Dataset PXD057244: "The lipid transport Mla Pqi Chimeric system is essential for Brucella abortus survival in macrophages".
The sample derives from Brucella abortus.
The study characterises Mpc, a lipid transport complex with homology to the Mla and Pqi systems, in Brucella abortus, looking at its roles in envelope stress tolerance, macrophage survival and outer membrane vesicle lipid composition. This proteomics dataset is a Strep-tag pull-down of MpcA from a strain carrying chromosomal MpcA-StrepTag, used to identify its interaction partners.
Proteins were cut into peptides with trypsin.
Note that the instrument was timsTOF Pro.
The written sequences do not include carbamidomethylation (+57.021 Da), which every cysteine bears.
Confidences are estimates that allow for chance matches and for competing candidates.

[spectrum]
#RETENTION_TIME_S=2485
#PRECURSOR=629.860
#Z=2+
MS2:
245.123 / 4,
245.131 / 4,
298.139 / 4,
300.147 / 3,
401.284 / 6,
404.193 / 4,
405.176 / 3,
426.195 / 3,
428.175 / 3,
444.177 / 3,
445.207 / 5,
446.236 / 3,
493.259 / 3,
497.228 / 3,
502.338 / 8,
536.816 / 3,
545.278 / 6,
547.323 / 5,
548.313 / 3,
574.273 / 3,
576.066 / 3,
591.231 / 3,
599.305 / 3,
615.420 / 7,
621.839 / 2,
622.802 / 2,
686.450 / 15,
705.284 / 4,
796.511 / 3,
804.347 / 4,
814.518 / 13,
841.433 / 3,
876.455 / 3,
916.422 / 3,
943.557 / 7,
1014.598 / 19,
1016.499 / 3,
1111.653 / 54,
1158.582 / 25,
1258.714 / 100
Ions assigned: y3 = 401.284, y4 = 502.338, y5 = 615.420, y6 = 686.450, y7 = 814.518, y8 = 943.557, y9 = 1014.598, y10 = 1111.653, b2 = 245.131, b4 = 445.207, y7-H2O = 796.511, y10-H2O++ = 547.323, precursor = 1258.714, int(PAE) = 298.139
Call: FPAEQALTILR
How sure: 99%
Competing matches: none
PTMs: none
Elemental formula: C58H95N15O16
Monoisotopic mass: 1257.7081 Da
Cleavages seen: 8 of 10
Protein match: DNA ligase (ligA, Q57C89)